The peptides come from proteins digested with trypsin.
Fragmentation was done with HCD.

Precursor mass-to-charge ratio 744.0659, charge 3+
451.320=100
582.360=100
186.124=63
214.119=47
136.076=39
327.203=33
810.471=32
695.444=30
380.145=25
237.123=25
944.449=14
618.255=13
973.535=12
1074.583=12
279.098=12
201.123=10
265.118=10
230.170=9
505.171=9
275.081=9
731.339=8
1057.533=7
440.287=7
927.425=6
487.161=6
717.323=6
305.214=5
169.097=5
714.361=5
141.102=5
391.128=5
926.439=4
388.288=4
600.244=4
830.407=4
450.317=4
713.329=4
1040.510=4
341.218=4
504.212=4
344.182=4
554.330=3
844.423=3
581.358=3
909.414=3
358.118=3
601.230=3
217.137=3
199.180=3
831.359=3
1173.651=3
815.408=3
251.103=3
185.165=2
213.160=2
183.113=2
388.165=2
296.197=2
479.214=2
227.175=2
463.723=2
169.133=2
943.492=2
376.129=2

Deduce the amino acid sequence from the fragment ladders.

The precursor ion at m/z 744.0659 carries charge 3+, so its neutral mass is 2229.176 Da.

y ions read from the C-terminal end; the starting point is water plus a proton (19.018):
y1 451.320: +432.302 = K(+304.21)
y2 582.360: +131.040 = M
y3 695.444: +113.084 = L/I
y4 810.471: +115.027 = D
y5 973.535: +163.064 = Y
y6 1074.583: +101.048 = T
y7 1173.651: +99.068 = V
Final y -> MH+: 1056.53 = a stretch that the mass alone does not identify

The b ions, taken from the N-terminus, build up from a proton (1.007):
b2 214.119: +213.112 = maybe G + R, or N + V; order not shown
b3 327.203: +113.084 = L/I
b4 440.287: +113.084 = L/I
b5 554.330: +114.043 = N
b6 714.361: +160.031 = C(+57.02)
b7 815.408: +101.047 = T
b8 944.449: +129.041 = E
b9 1057.533: +113.084 = L/I

The steps fix <213.112>LLNC(+57.02)TELVTYDLMK(+304.21), where a mass stands for residues that they leave open. Any L could be I.

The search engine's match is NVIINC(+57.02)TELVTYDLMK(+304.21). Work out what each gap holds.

NV weighs 213.111, for the gap of 213.112.
Peptide mass: 2229.171 Da (calculated).

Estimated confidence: 99%
Explained peaks: 136.076 (imm(Y)); 183.113 (int. VT-H2O); 185.165 (int. VI-CO); 186.124 (a2+); 199.180 (int. II-CO); 201.123 (int. VT); 213.160 (int. VI); 214.119 (b2+); 227.175 (int. II); 237.123 (int. TY-CO); 251.103 (int. YD-CO); 265.118 (int. TY); 275.081 (int. NC(+57.02)); 279.098 (int. YD); 305.214 (tag ion); 327.203 (b3+); 341.218 (int. IIN); 344.182 (int. TEL); 358.118 (int. NC(+57.02)T-H2O); 376.129 (int. NC(+57.02)T); 380.145 (int. TYD); 388.165 (int. INC(+57.02)); 391.128 (int. C(+57.02)TE); 440.287 (b4+); 451.320 (y1+); 479.214 (int. VTYD); 504.212 (int. C(+57.02)TEL); 505.171 (int. NC(+57.02)TE); 554.330 (b5+); 582.360 (y2+); 695.444 (y3+); 714.361 (b6+); 810.471 (y4+); 815.408 (b7+); 926.439 (b8-H2O+); 927.425 (b8-NH3+); 943.492 (y13-H2O++); 944.449 (b8+); 973.535 (y5+); 1040.510 (b9-NH3+); 1057.533 (b9+); 1074.583 (y6+); 1173.651 (y7+)